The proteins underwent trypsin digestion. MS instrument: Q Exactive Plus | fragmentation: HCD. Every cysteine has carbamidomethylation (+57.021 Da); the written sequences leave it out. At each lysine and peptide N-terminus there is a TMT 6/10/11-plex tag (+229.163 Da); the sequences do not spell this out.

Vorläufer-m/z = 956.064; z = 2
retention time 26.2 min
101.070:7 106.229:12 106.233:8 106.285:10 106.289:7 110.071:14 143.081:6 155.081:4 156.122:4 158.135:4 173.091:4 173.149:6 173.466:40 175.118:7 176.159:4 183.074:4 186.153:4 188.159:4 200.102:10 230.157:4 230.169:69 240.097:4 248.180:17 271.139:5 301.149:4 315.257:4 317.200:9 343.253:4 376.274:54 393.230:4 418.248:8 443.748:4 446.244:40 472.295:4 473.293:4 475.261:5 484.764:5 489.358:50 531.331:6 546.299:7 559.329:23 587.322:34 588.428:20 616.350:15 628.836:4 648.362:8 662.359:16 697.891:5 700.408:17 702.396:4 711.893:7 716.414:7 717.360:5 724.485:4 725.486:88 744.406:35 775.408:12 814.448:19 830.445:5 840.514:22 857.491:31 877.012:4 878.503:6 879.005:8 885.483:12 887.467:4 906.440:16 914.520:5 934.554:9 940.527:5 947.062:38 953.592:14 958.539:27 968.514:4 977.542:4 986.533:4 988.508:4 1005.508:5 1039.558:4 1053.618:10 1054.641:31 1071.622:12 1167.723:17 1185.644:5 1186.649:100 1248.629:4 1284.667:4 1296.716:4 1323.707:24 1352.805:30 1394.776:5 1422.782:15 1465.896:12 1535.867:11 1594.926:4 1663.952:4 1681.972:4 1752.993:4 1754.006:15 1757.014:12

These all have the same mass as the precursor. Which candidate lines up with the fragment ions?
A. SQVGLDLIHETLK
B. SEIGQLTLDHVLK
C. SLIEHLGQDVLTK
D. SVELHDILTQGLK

It's B: SEIGQLTLDHVLK. Matched b and y ion counts: 7 for A, 25 for B, 4 for C and 7 for D.

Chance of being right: 0.99
Annotated peaks: 101.070 is Q immonium | 110.071 is H immonium | 230.169 is whole tag | 317.200 is b1+ | 376.274 is y1+ | 418.248 is a2+ | 446.244 is b2+ | 489.358 is y2+ | 531.331 is a3+ | 559.329 is b3+ | 588.428 is y3+ | 616.350 is b4+ | 662.359 is b10++ | 711.893 is b11++ | 716.414 is a5+ | 725.486 is y4+ | 744.406 is b5+ | 840.514 is y5+ | 857.491 is b6+ | 940.527 is b7-H2O+ | 947.062 is prec-H2O++ | 953.592 is y6+ | 958.539 is b7+ | 1053.618 is b8-H2O+ | 1054.641 is y7+ | 1071.622 is b8+ | 1167.723 is y8+ | 1186.649 is b9+ | 1323.707 is b10+ | 1352.805 is y10+ | 1394.776 is a11+ | 1422.782 is b11+ | 1465.896 is y11+ | 1535.867 is b12+ | 1594.926 is y12+